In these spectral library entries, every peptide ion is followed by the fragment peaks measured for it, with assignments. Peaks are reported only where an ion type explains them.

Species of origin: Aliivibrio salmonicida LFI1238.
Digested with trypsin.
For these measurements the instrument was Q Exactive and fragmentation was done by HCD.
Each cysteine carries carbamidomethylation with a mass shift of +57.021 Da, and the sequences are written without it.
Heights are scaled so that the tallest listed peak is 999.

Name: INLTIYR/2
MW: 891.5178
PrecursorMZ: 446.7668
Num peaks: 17
74.061 12 T immonium
86.097 999 L/I immonium
87.056 19 N immonium
136.076 64 Y immonium
158.092 24 y1-NH3
175.119 92 y1
187.144 13 LT-CO internal
200.139 56 a2
211.108 46 b2-NH3
215.139 20 LT internal
228.134 142 b2
321.155 30 y2-NH3
338.182 25 y2
451.266 57 y3
552.313 63 y4
665.397 53 y5
779.439 29 y6
ID confidence: very high

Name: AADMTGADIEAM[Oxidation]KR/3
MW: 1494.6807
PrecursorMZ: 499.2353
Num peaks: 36
104.053 132 M immonium
115.087 999 a2
129.066 88 GA internal
131.082 79 TG-CO internal
141.066 110 TG-H2O internal
143.082 681 b2
159.076 203 TG internal
175.119 289 y1
187.071 79 AD internal
219.080 325 AM[Oxidation] internal
230.113 39 a3
244.093 46 GAD internal
247.075 137 DM internal
258.108 353 b3
303.214 47 y2
345.141 140 TGAD internal
382.210 33 y6^2+
439.724 127 y7^2+
457.289 113 y4-CH4SO
471.755 92 y9-CH4SO^2+
503.754 131 y9^2+
521.286 170 y4
522.280 104 y10-CH4SO^2+
545.271 33 y10-H2O^2+
554.275 340 y10^2+
586.331 51 y5-CH4SO
650.329 265 y5
677.309 43 y12^2+
699.415 84 y6-CH4SO
763.413 133 y6
814.439 148 y7-CH4SO
878.438 142 y7
942.497 86 y9-CH4SO
1006.498 126 y9
1043.545 38 y10-CH4SO
1107.540 82 y10
ID confidence: very high

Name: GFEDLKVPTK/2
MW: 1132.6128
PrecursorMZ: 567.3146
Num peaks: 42
84.045 61 E-H2O immonium
84.081 240 K-NH3 immonium
86.097 325 L/I immonium
102.055 119 E immonium
120.081 475 F immonium
129.102 436 y1-H2O
130.086 139 y1-NH3
147.113 216 y1
171.113 40 PT-CO internal
177.102 999 a2
181.097 18 PT-H2O internal
197.128 21 VP internal
199.108 42 PT internal
201.123 49 DL-CO internal
205.097 309 b2
229.117 28 DL internal
230.150 31 y2-H2O
242.186 25 LK internal
245.076 42 ED internal
248.160 82 y2
249.123 26 FE-CO internal
277.118 20 FE internal
327.202 71 y3-H2O
334.139 23 b3
343.234 22 y6^2+
345.213 388 y3
358.161 24 EDL internal
400.746 22 y7^2+
426.271 22 y4-H2O
444.281 94 y4
449.166 45 b4
456.261 39 y8-H2O^2+
456.283 38 DLKV internal
465.270 26 y8^2+
534.255 22 a5
538.803 28 y9^2+
562.250 33 b5
572.375 48 y5
685.459 59 y6
789.413 65 b7
800.486 52 y7
929.527 47 y8
ID confidence: very high

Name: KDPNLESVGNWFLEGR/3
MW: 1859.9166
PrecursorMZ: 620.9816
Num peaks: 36
158.092 90 y1-NH3
159.092 809 W immonium
159.113 109 SV-CO internal
175.119 220 y1
187.108 56 SV internal
200.139 64 NL-CO internal
212.103 267 PN internal
213.087 65 DP internal
215.114 76 y2-NH3
215.139 88 LE-CO internal
219.113 158 b4-H2O^2+
226.118 114 b2-H2O
228.134 179 NL internal
232.140 606 y2
233.165 184 FL-CO internal
243.134 64 LE internal
244.129 145 b2
261.160 96 FL internal
325.187 173 PNL internal
361.183 423 y3
395.697 62 y6-NH3^2+
454.230 146 PNLE internal
455.227 115 b4
474.267 999 y4
568.309 191 b5
697.351 132 b6
766.373 178 b7-H2O
784.383 163 b7
807.415 262 y6
883.452 68 b8
921.459 124 y7
940.473 61 b9
961.452 195 y8-NH3
978.478 307 y8
1037.494 55 b10-NH3
1054.516 198 b10
ID confidence: very high